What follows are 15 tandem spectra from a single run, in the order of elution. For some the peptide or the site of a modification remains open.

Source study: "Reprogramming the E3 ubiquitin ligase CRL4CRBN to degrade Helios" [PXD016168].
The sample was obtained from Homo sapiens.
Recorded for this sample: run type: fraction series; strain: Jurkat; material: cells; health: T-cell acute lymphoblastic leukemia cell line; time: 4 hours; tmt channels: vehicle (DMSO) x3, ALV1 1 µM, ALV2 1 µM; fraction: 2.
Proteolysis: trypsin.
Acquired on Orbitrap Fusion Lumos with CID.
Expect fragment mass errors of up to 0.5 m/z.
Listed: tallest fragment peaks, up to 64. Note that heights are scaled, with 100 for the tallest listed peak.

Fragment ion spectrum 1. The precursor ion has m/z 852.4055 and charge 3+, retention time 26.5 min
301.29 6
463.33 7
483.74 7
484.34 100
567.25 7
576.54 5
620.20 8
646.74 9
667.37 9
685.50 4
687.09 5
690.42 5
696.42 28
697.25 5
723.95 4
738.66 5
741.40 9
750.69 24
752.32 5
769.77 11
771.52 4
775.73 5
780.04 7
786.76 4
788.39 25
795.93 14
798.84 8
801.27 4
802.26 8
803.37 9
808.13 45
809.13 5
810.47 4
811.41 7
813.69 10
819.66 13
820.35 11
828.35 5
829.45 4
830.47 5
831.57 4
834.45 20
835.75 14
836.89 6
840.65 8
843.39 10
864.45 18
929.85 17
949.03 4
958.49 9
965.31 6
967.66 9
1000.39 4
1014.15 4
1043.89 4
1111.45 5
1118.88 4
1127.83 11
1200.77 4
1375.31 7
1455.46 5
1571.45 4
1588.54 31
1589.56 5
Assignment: [+229.1629]-APK[+229.1629]PDGPGGGPGGSHMGGNYGDD - probable
Explained peaks: 484.34 [b5(2+)] | 808.13 [b22(3+)] | 1588.54 [y18] | 696.42 [b19(3+)] | 750.69 [b20(3+)] | 834.45 [b4-H2O] | 864.45 [b15(2+)] | 929.85 [b16(2+)] | 795.93 [b14(2+)] | 769.77 [b21(3+)] | 1127.83 [y22(2+)] | 843.39 [y19-H2O(2+)] | 967.66 [b5] | 646.74 [b10(2+)] | 958.49 [b17(2+)] | 965.31 [y9] | 301.29 [b1] | 828.35 [y8] | 1589.56 [y18+i] | 723.95 [b12(2+)]

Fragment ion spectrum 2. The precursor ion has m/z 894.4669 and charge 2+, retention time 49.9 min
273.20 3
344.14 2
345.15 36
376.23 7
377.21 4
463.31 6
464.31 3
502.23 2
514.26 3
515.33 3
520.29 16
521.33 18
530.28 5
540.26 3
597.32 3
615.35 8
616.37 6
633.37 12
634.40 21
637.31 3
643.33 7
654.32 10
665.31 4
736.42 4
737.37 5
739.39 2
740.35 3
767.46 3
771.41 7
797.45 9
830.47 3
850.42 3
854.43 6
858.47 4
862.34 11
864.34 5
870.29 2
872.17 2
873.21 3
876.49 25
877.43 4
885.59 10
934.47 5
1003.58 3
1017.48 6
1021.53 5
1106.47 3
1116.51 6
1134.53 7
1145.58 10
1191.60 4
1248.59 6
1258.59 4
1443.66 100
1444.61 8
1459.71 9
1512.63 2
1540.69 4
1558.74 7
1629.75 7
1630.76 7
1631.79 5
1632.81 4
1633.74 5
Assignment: [+229.1629]-N[+0.9840]GQIQYSIGGPNPGR - confident
Explained peaks: 1443.66 [y14] | 345.15 [b1] | 1145.58 [y11] | 654.32 [y7] | 885.59 [prec-H2O(2+)] | 1459.71 [b12] | 1444.61 [y14+i] | 615.35 [a4] | 643.33 [b4] | 771.41 [b5] | 1134.53 [b8] | 1017.48 [y10] | 854.43 [y9] | 1116.51 [b8-H2O] | 1248.59 [b10] | 530.28 [b3] | 934.47 [b6] | 1021.53 [b7] | 1191.60 [b9] | 1258.59 [y12] | 540.26 [y5] | 597.32 [y6] | 767.46 [y8] | 1003.58 [b7-H2O] | 637.31 [y7-NH3] | 502.23 [a3]

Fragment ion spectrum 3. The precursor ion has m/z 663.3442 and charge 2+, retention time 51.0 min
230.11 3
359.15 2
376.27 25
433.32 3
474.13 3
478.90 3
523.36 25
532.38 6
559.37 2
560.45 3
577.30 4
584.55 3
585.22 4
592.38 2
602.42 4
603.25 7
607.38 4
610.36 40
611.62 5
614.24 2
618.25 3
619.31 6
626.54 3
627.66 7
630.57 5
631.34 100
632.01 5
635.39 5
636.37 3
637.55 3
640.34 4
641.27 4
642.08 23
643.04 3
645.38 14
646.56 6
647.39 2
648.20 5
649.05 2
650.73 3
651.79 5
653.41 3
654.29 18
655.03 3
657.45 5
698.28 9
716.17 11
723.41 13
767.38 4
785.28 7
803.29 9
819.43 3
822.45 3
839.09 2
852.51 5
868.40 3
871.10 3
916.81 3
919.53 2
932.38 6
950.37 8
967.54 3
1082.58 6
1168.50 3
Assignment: ATADDELSFK[+229.1629] - confident
Explained peaks: 610.36 [y3] | 376.27 [y1] | 523.36 [y2] | 654.29 [prec-H2O(2+)] | 723.41 [y4] | 716.17 [b7] | 698.28 [b7-H2O] | 803.29 [b8] | 950.37 [b9] | 785.28 [b8-H2O] | 603.25 [b6] | 1082.58 [y7] | 932.38 [b9-H2O] | 852.51 [y5] | 577.30 [y8(2+)] | 585.22 [b6-H2O] | 967.54 [y6] | 474.13 [b5] | 359.15 [b4] | 592.38 [y3-H2O]

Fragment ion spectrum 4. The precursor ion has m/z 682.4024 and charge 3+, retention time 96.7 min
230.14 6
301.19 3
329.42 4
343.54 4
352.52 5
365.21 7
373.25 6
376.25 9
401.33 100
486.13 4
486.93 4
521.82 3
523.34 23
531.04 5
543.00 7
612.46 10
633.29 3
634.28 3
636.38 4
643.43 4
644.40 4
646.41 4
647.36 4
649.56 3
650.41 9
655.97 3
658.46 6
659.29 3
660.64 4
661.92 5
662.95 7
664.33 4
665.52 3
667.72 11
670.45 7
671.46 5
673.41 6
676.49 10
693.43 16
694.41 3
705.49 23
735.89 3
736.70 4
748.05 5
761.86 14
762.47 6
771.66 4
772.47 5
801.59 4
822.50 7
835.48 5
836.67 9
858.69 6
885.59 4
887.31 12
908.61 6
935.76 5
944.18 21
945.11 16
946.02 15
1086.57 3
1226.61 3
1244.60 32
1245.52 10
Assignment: [+229.1629]-VK[+229.1629]N[+0.9840]GTTYEGIFK[+229.1629] - confident
Explained peaks: 401.33 [b3(2+)] | 1244.60 [y9] | 523.34 [y2] | 705.49 [b9(2+)] | 693.43 [y4] | 761.86 [b10(2+)] | 667.72 [b8-H2O(2+)] | 1245.52 [y9+i] | 612.46 [b7(2+)] | 376.25 [y1] | 822.50 [y5] | 658.46 [a2] | 531.04 [b6(2+)] | 835.48 [b11(2+)] | 636.38 [y3] | 801.59 [b3] | 694.41 [y4+i] | 1086.57 [y7] | 1226.61 [y9-H2O] | 301.19 [a1]

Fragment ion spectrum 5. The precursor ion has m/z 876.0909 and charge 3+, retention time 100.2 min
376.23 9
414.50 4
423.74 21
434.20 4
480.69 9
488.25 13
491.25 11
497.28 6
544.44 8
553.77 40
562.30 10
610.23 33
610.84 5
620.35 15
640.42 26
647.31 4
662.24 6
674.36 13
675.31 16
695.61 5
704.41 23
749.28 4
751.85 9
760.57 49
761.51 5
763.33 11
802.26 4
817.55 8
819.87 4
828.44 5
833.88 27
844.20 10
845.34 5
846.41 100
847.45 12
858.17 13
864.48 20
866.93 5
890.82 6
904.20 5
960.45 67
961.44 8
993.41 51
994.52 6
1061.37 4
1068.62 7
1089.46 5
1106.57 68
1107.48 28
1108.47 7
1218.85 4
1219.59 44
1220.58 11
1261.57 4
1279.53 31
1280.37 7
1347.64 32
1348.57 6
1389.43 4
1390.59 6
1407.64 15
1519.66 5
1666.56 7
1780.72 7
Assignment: [+229.1629]-M[+15.9949]EEQTEILQN[+0.9840]GFNPEEDK[+229.1629] - probable
Explained peaks: 846.41 [y5] | 1106.57 [b7] | 960.45 [y6] | 993.41 [b6] | 760.57 [b11(2+)] | 1219.59 [b8] | 553.77 [b7(2+)] | 610.23 [b8(2+)] | 1347.64 [b9] | 1279.53 [y9] | 1107.48 [y7] | 833.88 [b12(2+)] | 640.42 [y9(2+)] | 704.41 [y10(2+)] | 423.74 [y5(2+)] | 864.48 [b5] | 1407.64 [y10] | 620.35 [y3] | 674.36 [b9(2+)] | 488.25 [b2-H2O] | 847.45 [y5+i] | 1220.58 [b8+i] | 763.33 [b4] | 491.25 [y2] | 376.23 [y1] | 480.69 [y6(2+)] | 961.44 [y6+i] | 817.55 [y12(2+)] | 1780.72 [b13] | 1280.37 [y9+i] | 1108.47 [y7+i] | 1068.62 [b16(2+)] | 890.82 [b13(2+)] | 1390.59 [y10-NH3] | 994.52 [b6+i] | 1348.57 [b9+i] | 828.44 [y5-H2O] | 1519.66 [b11] | 749.28 [y4] | 1261.57 [y9-H2O]

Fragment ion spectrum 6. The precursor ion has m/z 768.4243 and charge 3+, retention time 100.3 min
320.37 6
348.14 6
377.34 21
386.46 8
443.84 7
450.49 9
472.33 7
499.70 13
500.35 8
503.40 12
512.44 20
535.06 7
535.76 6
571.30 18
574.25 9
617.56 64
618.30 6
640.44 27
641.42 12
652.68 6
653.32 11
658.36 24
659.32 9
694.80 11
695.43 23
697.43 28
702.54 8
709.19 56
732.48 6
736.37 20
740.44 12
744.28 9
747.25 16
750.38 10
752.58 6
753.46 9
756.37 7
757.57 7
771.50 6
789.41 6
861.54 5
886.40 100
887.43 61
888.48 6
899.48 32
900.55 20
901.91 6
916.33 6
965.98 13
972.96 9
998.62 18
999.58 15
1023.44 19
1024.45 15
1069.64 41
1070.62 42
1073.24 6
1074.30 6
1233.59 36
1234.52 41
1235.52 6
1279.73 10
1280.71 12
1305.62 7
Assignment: [+229.1629]-EIVSLQVAPLHPC[+57.0215]QQPTR via the M+1 peak - confident
Explained peaks: 886.40 [y7] | 617.56 [y10(2+)] | 887.43 [y7+i] | 709.19 [b11(2+)] | 1069.64 [b8] | 1233.59 [y10] | 899.48 [b6] | 640.44 [b10(2+) or b4-H2O] | 658.36 [b4] | 512.44 [y8(2+)] | 900.55 [b6+i] | 1023.44 [y8] | 998.62 [b7] | 571.30 [b3] | 1024.45 [y8+i] | 965.98 [b15(2+)] | 653.32 [y11(2+)] | 1279.73 [b10] | 753.46 [b5-H2O] | 450.49 [b6(2+)] | 972.96 [y17(2+)] | 659.32 [b4+i] | 702.54 [y12(2+)] | 472.33 [b2] | 443.84 [y7(2+)] | 789.41 [y6] | 771.50 [b5]

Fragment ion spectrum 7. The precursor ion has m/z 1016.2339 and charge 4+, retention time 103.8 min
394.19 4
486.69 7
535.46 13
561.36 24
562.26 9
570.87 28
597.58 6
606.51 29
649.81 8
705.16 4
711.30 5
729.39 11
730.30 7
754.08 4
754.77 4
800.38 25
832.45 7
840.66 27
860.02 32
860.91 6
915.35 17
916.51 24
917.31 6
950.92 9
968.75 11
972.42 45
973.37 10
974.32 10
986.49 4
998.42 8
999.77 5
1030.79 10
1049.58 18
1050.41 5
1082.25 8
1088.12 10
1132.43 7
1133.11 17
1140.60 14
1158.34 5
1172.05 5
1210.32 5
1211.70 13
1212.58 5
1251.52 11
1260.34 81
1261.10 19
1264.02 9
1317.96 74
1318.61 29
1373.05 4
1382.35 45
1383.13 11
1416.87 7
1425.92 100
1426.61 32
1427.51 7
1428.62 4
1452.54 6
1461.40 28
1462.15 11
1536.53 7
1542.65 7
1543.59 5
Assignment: [+229.1629]-DSEPAADGPAASEDPSATESDLPNPHVGEVSVLSSGSPR via the M+1 peak - probable
Explained peaks: 1425.92 [y28(2+)] | 1260.34 [y25(2+)] | 1317.96 [y26(2+)] | 972.42 [b8] | 1382.35 [y27(2+)] | 860.02 [y17(2+)] | 606.51 [b11(2+)] | 1461.40 [y29(2+)] | 570.87 [b10(2+)] | 840.66 [y25(3+)] | 800.38 [b6] | 561.36 [b3] | 916.51 [y18(2+)] | 915.35 [b7] | 1140.60 [b10] | 535.46 [b9(2+)] | 729.39 [b5] | 973.37 [b8+i] | 1088.12 [y33(3+)] | 1030.79 [y31(3+)] | 950.92 [y28(3+)] | 562.26 [b3+i] | 998.42 [y30(3+)] | 1416.87 [y28-H2O(2+)] | 1132.43 [y22(2+)] | 1542.65 [b14] | 1172.05 [b22(2+)] | 1543.59 [b14+i] | 711.30 [b5-H2O]

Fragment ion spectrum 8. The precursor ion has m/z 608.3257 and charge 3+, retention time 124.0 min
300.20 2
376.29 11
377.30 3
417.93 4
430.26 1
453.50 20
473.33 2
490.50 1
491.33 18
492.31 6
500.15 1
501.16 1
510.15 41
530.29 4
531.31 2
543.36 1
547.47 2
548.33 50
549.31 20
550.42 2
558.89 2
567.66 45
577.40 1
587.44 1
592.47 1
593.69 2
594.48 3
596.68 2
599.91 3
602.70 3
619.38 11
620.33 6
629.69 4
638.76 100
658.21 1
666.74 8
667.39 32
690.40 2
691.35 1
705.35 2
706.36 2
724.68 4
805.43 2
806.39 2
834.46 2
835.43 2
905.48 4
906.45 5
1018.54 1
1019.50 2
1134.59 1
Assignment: [+229.1629]-T[+27.9949]AFQEALDAAGDK[+229.1629] - probable
Explained peaks: 638.76 [b10(2+)] | 548.33 [y3] | 567.66 [b8(2+)] | 510.15 [b7(2+)] | 453.50 [b6(2+)] | 491.33 [y2] | 619.38 [y4] | 376.29 [y1] | 666.74 [b11(2+)] | 492.31 [y2+i] | 620.33 [y4+i] | 530.29 [y3-H2O] | 905.48 [b6] | 377.30 [y1+i] | 834.46 [b5] | 805.43 [y6] | 531.31 [y3-H2O+i] | 1018.54 [b7]

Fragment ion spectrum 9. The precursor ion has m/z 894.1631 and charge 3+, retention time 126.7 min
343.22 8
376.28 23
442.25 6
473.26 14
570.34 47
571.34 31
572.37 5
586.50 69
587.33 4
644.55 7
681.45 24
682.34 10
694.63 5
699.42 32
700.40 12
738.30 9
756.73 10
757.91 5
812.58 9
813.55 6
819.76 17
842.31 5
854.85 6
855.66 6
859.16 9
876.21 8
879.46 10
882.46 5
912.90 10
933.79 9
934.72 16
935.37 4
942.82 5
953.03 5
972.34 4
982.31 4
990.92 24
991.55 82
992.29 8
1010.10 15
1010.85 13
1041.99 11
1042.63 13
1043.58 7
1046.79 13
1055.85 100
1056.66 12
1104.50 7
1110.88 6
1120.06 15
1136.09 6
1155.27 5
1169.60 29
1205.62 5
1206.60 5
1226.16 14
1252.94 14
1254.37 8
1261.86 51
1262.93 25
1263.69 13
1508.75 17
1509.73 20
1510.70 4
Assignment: [+229.1629]-LVEQLTEYSTDK[+229.1629]DEPPK[+229.1629] via the M+1 peak - probable
Explained peaks: 1055.85 [b14(2+)] | 586.50 [y6(2+)] | 570.34 [y3] | 699.42 [y4 or b4] | 1169.60 [y16(2+)] | 681.45 [b4-H2O or y4-H2O] | 990.92 [y13(2+) or b13(2+)] | 376.28 [y1] | 1509.73 [b11+i] | 819.76 [y10(2+)] | 1508.75 [b11] | 934.72 [y12(2+)] | 1120.06 [y15(2+)] | 473.26 [y2] | 1042.63 [b7] | 738.30 [y9(2+)] | 812.58 [b5] | 933.79 [b12(2+)] | 343.22 [b1] | 1043.58 [b7+i] | 442.25 [b2] | 813.55 [b5+i] | 694.63 [y8(2+)] | 1205.62 [b8]

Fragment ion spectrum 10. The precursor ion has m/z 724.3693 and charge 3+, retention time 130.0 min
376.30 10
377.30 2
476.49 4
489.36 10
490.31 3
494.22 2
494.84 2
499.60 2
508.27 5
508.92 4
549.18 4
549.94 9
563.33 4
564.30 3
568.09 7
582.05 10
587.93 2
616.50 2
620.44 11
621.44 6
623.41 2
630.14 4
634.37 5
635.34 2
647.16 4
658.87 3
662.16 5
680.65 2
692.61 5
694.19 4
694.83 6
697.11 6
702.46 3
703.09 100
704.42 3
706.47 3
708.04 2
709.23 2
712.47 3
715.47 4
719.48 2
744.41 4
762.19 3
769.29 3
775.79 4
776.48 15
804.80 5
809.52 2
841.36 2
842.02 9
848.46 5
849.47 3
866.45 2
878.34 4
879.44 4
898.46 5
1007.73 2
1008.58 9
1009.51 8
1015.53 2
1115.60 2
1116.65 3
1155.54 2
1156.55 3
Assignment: [+229.1629]-FGEAPM[+15.9949]HFC[+57.0215]EVMLK[+229.1629] via the M+1 peak - confident
Explained peaks: 620.44 [y3] | 376.30 [y1] | 489.36 [y2] | 582.05 [b8(2+)] | 1008.58 [y6] | 621.44 [y3+i] | 508.27 [b7(2+)] | 848.46 [y5] | 634.37 [b4] | 563.33 [b3] | 490.31 [y2+i] | 849.47 [y5+i] | 702.46 [y4-NH3] | 841.36 [b12(2+)] | 1155.54 [y7] | 719.48 [y4] | 1015.53 [b7] | 635.34 [b4+i]

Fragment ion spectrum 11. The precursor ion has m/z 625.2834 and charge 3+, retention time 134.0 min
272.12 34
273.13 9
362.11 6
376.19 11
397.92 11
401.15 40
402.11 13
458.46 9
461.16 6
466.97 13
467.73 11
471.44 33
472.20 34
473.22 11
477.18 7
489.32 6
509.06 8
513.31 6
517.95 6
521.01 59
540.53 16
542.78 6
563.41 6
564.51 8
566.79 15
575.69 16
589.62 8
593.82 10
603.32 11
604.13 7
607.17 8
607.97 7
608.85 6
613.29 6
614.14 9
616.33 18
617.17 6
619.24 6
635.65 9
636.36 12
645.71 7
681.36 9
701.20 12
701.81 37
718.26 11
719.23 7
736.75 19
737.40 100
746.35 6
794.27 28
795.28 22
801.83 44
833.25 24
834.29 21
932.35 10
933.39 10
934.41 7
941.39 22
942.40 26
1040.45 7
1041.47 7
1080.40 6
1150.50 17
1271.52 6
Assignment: [+229.1629]-C[+57.0215]C[+57.0215]MLFVDDMAEPR via the M+1 peak - confident
Explained peaks: 521.01 [b6(2+)] | 801.83 [b11(2+)] | 401.15 [y3] | 472.20 [y4] | 272.12 [y2] | 471.44 [b5(2+)] | 794.27 [b4] | 833.25 [y7] | 941.39 [b5] | 736.75 [b10(2+)] | 540.53 [y9(2+)] | 466.97 [y8(2+)] | 402.11 [y3+i] | 701.20 [b9(2+) or y6-NH3] | 603.32 [y5] | 718.26 [y6] | 473.22 [y4+i] | 932.35 [y8] | 635.65 [b8(2+)] | 681.36 [b3] | 1040.45 [b6] | 719.23 [y6+i] | 362.11 [a1] | 619.24 [prec-H2O(3+)]

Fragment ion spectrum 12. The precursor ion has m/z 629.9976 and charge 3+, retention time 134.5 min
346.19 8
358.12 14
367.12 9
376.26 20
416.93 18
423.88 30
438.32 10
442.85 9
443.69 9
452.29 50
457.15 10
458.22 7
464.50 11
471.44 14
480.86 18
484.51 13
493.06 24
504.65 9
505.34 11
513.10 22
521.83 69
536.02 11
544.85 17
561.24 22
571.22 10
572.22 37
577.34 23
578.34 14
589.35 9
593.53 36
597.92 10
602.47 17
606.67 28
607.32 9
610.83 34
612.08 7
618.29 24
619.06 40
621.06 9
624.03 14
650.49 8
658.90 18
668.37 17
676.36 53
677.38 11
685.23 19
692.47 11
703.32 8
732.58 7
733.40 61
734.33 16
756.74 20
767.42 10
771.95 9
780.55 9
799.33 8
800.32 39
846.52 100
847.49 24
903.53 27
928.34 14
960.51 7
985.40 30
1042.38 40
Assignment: [+229.1629]-FSLVGIGGQDLN[-17.0265]EGNR - likely; or [+229.1629]-FSLVGIGGQDLNEGN[-17.0265]R - unlikely
Explained peaks, assuming the first: 846.52 [b6] | 521.83 [y10(2+)] | 733.40 [b5] | 676.36 [b4] | 452.29 [b7(2+)] | 1042.38 [y10] | 800.32 [y7] | 572.22 [y5] | 593.53 [b10-H2O(2+)] | 985.40 [y9] | 606.67 [y12(2+)] | 903.53 [b7] | 847.49 [b6+i] | 577.34 [b3] | 685.23 [y6] | 658.90 [b11(2+)] | 480.86 [b8(2+)] | 602.47 [b10(2+)] | 544.85 [b9(2+)] | 734.33 [b5+i] | 928.34 [y8] | 624.03 [prec-H2O(3+)] | 677.38 [b4+i] | 457.15 [y4-H2O] | 771.95 [b13(2+)] | 346.19 [y3] | 960.51 [b8]

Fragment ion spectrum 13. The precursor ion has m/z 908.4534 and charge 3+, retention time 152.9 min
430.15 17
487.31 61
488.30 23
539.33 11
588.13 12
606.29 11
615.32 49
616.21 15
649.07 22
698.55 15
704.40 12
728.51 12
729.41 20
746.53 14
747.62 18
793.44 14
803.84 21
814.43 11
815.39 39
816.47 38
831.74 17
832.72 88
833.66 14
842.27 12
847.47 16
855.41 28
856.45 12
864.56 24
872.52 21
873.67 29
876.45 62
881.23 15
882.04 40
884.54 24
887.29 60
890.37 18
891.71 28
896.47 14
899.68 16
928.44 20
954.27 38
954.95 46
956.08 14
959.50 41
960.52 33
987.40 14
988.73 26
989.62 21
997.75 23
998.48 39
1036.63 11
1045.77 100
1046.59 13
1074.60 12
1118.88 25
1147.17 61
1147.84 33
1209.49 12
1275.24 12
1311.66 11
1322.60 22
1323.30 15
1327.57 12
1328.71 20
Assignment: [+229.1629]-SQC[+57.0215]QLIDSSEDLGMISIQGPASR via the M+2 peak - likely; or [+229.1629]-SQ[+0.9840]C[+57.0215]QLIDSSEDLGMISIQGPASR via the M+1 peak - unlikely
Explained peaks, assuming the first: 487.31 [y5] | 615.32 [y6] | 959.50 [b6] | 882.04 [y17(2+)] | 815.39 [y8] | 954.27 [b15(2+)] | 488.30 [y5+i] | 997.75 [b16(2+)] | 803.84 [b12(2+)] | 928.44 [y9] | 430.15 [y4] | 831.74 [b13(2+)] | 616.21 [y6+i] | 1074.60 [b7] | 728.51 [y7 or y14-H2O(2+)]

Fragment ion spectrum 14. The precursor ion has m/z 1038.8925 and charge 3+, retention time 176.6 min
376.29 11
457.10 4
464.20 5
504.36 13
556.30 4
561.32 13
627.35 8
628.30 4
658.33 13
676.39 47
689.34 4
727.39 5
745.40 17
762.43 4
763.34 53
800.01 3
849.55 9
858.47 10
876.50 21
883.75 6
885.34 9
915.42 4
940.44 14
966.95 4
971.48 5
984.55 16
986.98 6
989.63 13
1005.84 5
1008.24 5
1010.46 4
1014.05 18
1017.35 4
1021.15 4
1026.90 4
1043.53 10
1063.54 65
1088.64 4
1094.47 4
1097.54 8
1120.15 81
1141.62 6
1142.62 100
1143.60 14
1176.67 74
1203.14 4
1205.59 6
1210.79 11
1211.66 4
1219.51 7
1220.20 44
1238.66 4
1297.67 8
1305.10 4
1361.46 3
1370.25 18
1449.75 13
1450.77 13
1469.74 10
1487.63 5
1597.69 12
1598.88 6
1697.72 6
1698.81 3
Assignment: [+229.1629]-AQQETQQVPTEEVSLEVLLSN[+0.9840]GQK[+229.1629] - confident
Explained peaks: 1142.62 [b8] | 1120.15 [b18(2+)] | 1176.67 [b19(2+)] | 1063.54 [b17(2+)] | 763.34 [y5] | 676.39 [y4] | 1220.20 [b20(2+)] | 876.50 [y6] | 1370.25 [b23(2+)] | 1014.05 [b16(2+)] | 745.40 [y5-H2O] | 940.44 [b15-H2O(2+)] | 1143.60 [b8+i] | 989.63 [y7] | 504.36 [y2] | 658.33 [y4-H2O or a4] | 561.32 [y3] | 376.29 [y1] | 858.47 [y6-H2O] | 1469.74 [b11] | 1043.53 [b7] | 849.55 [b13(2+)] | 986.98 [y16(2+)] | 1697.72 [b13] | 915.42 [b6] | 1088.64 [y8] | 1698.81 [b13+i] | 800.01 [b12(2+)]

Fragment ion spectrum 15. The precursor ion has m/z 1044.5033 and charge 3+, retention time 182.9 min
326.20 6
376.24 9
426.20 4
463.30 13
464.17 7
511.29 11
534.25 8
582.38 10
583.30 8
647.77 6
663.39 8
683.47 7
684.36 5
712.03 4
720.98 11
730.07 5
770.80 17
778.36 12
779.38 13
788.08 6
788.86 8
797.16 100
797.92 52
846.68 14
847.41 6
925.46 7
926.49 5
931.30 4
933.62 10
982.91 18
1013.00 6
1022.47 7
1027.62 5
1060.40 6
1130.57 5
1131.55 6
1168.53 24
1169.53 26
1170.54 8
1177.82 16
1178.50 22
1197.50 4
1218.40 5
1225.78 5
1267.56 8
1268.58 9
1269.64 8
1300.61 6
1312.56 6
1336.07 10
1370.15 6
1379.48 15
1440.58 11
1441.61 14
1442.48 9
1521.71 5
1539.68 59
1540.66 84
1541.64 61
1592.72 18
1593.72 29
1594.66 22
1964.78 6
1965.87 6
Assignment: [+229.1629]-APLATGEDDDD[-18.0106]EVPDLVENFDEASK[+229.1629] - unlikely; or [+229.1629]-APLATGED[-18.0106]DDDEVPDLVENFDEASK[+229.1629] - unlikely; or [+229.1629]-APLATGEDD[-18.0106]DDEVPDLVENFDEASK[+229.1629] - unlikely; or [+229.1629]-APLATGEDDD[-18.0106]DEVPDLVENFDEASK[+229.1629] - unlikely
Explained peaks, assuming the first: 797.16 [y12(2+)] | 1539.68 [b13] | 1168.53 [y8] | 1592.72 [y12] | 982.91 [b17(2+)] | 770.80 [b13(2+)] | 1177.82 [b20(2+)] | 846.68 [y13(2+)] | 463.30 [y2] | 778.36 [y5] | 720.98 [b12(2+)] | 1440.58 [b12] | 511.29 [b3] | 582.38 [b4] | 376.24 [y1] | 663.39 [y4] | 1267.56 [y9] | 534.25 [y3] | 683.47 [b5] | 925.46 [y6] | 1022.47 [y7-NH3] | 788.08 [y12-H2O(2+)] | 1521.71 [b13-H2O] | 926.49 [y6+i]